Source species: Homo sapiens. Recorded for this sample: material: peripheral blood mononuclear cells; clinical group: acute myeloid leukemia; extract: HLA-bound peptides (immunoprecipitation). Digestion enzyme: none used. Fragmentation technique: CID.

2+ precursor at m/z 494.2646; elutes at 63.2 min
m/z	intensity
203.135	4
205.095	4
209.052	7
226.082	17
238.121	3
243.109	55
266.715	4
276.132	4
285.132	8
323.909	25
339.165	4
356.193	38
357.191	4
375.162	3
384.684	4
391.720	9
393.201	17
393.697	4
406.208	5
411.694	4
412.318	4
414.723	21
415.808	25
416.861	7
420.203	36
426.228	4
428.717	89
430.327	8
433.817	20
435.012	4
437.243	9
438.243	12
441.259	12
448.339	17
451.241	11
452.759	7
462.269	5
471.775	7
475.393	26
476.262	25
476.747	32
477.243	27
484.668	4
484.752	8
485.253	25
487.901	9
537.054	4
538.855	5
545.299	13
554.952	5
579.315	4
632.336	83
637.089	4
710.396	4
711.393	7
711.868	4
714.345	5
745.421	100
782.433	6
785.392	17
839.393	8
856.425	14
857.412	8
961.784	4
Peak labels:
mz,ion
545.299,y5+
632.336,y6+ +S
745.421,y7+ +I
437.243,y8++ +Q
243.109,b2+ +NQ
356.193,b3+ +I
785.392,b7+
393.201,b7++
856.425,b8+ +A
428.717,b8++
226.082,b2-NH3+
339.165,b3-NH3+
384.684,b7-NH3++
839.393,b8-NH3+
420.203,b8-NH3++
Assignment: NQISDRAAL (almost certain)
Molecular formula: C40H70N14O15
Calculated mass: 986.5145 Da
Mass error: +0.1 ppm
Explained intensity: 52%
Bond coverage: 6 of 8
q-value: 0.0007
Protein: Cytospin-A (SPECC1L, Q69YQ0)
Protein's organism: Homo sapiens